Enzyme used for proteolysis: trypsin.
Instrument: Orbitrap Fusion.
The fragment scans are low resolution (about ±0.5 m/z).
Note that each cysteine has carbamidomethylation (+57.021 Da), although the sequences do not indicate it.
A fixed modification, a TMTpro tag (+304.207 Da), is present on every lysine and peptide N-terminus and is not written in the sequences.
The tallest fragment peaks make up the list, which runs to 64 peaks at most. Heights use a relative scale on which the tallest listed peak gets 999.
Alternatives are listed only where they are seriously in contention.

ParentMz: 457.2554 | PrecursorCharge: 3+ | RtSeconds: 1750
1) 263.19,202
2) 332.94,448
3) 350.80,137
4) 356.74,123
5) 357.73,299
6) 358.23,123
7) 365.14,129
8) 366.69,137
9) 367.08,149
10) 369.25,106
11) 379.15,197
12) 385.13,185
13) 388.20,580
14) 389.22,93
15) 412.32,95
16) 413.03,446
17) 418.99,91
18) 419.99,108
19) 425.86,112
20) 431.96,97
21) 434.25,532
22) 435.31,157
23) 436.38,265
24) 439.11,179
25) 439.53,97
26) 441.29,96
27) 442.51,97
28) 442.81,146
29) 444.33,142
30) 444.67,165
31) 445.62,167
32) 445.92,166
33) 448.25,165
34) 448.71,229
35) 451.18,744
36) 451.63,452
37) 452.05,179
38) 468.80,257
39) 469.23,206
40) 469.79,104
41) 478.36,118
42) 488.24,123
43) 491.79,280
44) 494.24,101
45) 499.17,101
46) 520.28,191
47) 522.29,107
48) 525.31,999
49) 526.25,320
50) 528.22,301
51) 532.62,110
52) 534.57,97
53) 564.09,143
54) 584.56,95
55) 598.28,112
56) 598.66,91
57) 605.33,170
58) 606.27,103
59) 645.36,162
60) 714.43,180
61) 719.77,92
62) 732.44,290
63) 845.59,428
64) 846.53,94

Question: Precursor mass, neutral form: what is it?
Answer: It is 1368.744 Da, since (m/z − 1.00728) × 3 gives that value.

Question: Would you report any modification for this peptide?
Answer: Modifications to report: none.

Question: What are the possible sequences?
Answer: {"EPNSLHGGVR": "99%"}

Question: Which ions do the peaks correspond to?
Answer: 388.20 -> y4+ | 525.31 -> y5+ | 263.19 -> y5++ | 468.80 -> y9++ | 434.25 -> b1+ | 645.36 -> b3+ | 732.44 -> b4+ | 845.59 -> b5+ | 491.79 -> b6++ | 520.28 -> b7++ | 598.28 -> b9++ | 714.43 -> b4-H2O+ | 451.18 -> parent-H2O+++ | 389.22 -> y4+ 13C | 435.31 -> b1+ 13C | 526.25 -> y5+ 13C | 846.53 -> b5+ 13C

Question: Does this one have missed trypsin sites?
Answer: No missed sites.

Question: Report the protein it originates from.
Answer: Aldose 1-epimerase (GALM, F7GQT3), residues 102 to 111.

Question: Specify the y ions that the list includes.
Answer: y4, y5 and y9.

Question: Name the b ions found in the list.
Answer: b1, b3, b4, b5, b6, b7 and b9.